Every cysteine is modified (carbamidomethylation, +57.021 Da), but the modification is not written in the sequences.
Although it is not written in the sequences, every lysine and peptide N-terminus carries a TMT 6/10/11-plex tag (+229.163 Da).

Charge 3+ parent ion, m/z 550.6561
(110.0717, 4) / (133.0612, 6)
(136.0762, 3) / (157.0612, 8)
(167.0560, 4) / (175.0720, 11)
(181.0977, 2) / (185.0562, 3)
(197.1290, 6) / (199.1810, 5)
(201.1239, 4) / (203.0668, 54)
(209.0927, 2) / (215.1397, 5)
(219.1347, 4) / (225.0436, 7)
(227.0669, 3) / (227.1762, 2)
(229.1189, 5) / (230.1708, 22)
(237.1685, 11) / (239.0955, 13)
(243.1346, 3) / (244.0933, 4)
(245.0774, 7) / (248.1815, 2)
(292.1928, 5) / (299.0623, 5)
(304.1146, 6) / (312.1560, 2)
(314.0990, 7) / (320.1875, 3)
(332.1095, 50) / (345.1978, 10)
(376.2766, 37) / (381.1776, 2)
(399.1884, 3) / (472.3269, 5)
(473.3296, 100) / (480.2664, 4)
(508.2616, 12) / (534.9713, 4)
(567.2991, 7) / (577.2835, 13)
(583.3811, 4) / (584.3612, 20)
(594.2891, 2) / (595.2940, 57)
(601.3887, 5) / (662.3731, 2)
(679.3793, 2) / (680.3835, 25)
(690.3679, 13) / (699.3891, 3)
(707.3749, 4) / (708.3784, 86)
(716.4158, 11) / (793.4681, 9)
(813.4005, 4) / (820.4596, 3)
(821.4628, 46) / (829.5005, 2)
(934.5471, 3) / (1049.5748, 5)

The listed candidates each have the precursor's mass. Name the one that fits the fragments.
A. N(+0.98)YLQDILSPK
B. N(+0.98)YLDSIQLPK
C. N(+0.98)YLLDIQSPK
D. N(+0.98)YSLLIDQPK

Chosen: D (N(+0.98)YSLLIDQPK). b and y ions with a match: 5 for A, 5 for B, 5 for C and 13 for D.

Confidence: near certain
Peak assignments:
* 136.08 = immonium Y
* 199.18 = int(LL-CO)
* 201.12 = int(SL)
* 227.18 = int(LL)
* 229.12 = int(ID)
* 230.17 = cleaved tag
* 237.17 = y2 2+
* 244.09 = int(DQ)
* 345.20 = b1
* 376.28 = y1
* 473.33 = y2
* 480.27 = a2
* 508.26 = b2
* 567.30 = a3
* 577.28 = b3-H2O
* 583.38 = y3-H2O
* 584.36 = y3-NH3
* 595.29 = b3
* 601.39 = y3
* 680.38 = a4
* 690.37 = b4-H2O
* 699.39 = y4-NH3
* 708.38 = b4
* 716.42 = y4
* 793.47 = a5
* 821.46 = b5
* 829.50 = y5
* 934.55 = b6
* 1049.57 = b7